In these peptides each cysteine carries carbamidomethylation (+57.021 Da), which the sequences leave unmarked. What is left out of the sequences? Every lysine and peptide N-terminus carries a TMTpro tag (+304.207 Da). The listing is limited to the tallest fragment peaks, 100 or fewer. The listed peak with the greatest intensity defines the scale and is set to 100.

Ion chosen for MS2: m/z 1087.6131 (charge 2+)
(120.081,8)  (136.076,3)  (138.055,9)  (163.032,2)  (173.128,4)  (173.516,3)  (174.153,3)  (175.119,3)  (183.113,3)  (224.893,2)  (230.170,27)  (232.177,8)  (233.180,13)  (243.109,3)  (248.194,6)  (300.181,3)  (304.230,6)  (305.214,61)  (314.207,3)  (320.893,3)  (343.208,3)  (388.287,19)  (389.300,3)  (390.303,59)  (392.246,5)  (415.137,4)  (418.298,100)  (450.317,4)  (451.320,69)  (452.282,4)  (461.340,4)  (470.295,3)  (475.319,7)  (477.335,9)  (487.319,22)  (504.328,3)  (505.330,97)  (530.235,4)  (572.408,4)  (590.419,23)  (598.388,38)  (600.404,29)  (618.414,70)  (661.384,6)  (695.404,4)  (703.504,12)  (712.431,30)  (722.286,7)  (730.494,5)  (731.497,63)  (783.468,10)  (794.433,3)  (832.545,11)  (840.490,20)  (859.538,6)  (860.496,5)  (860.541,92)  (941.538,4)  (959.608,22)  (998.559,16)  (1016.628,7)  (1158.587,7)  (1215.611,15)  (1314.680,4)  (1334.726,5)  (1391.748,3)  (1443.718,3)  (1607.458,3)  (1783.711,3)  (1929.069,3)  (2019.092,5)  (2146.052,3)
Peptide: LSLLEVGCGTGANFK [0.99]
Modifications: only the fixed ones
Calculated monoisotopic mass: 2173.2062 Da
Precursor mass error: +2.5 ppm
Explained intensity: 81%
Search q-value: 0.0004
Source protein: Thiol methyltransferase 1A (Tmt1a, Q3KRE2)
Protein positions: 72-86
Species: Rattus norvegicus
Neutral mass: 2173.212 Da
Marked peaks: {"418.298": "b1", "505.330": "b2", "860.541": "b5", "618.414": "b3", "451.320": "y1", "731.497": "b4", "305.214": "whole tag", "390.303": "a1", "598.388": "y2", "712.431": "y3", "600.404": "b3-H2O", "590.419": "a3", "487.319": "b2-H2O", "959.608": "b6", "840.490": "y5", "998.559": "y7", "1215.611": "y9", "703.504": "a4", "832.545": "a5", "783.468": "y4", "477.335": "a2", "120.081": "imm(F)", "1016.628": "b7", "1158.587": "y8", "1334.726": "b10", "1314.680": "y10", "941.538": "y6", "695.404": "y3-NH3", "1391.748": "b11", "1443.718": "y11", "314.207": "internal-SLL", "243.109": "internal-GAN"}

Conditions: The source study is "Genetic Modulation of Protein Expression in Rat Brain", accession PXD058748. The sample is from Rattus norvegicus. Sample details: material: whole brain. Protein digestion was performed with trypsin. Spectra were acquired by HCD fragmentation; the instrument was Orbitrap Fusion.